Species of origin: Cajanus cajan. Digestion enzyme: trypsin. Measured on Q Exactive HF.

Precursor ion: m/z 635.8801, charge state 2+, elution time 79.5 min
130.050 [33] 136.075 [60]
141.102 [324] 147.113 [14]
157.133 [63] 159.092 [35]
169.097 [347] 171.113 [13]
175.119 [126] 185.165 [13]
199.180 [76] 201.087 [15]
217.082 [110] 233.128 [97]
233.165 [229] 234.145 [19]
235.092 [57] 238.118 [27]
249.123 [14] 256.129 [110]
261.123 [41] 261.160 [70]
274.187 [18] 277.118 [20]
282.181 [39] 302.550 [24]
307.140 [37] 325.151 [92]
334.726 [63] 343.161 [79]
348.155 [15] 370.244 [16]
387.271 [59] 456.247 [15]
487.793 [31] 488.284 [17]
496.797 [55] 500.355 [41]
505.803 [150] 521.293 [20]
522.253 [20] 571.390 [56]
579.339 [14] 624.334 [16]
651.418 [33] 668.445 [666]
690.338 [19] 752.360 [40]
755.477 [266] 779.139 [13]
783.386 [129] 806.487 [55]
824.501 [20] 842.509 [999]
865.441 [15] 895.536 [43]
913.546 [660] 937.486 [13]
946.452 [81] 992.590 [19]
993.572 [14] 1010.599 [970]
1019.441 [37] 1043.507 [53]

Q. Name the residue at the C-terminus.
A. Arginine [R].

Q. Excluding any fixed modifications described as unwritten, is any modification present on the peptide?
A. No reportable modification.

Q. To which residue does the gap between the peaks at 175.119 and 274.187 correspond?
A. The interval measures 99.068 and matches valine (V), residue mass 99.068.

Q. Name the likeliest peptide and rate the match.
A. IFPASSPAILVR
ID confidence: very strong, 99%

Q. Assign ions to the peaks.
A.
- y(8), 842.509
- y(10), 1010.599
- y(6), 668.445
- y(9), 913.546
- internal PA, 169.097
- internal PA-CO, 141.102
- y(7), 755.477
- a(2), 233.165
- y(10) 2+, 505.803
- y(1), 175.119
- internal PAS, 256.129
- internal PASS, 343.161
- b(2), 261.160
- y(6) 2+, 334.726
- y(3), 387.271
- y(5), 571.390
- y(10)-H2O 2+, 496.797
- y(9)-H2O, 895.536
- y(4), 500.355
- internal PAI, 282.181
- y(6)-NH3, 651.418
- internal PAS-H2O, 238.118
- y(8)-H2O, 824.501
- y(10)-H2O, 992.590
- y(2), 274.187
- y(3)-NH3, 370.244
- y(10)-NH3, 993.572
- y(11) 2+, 579.339

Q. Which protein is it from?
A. Glutathione synthetase (KK1_010506, A0A151TW22), residues 429 to 440.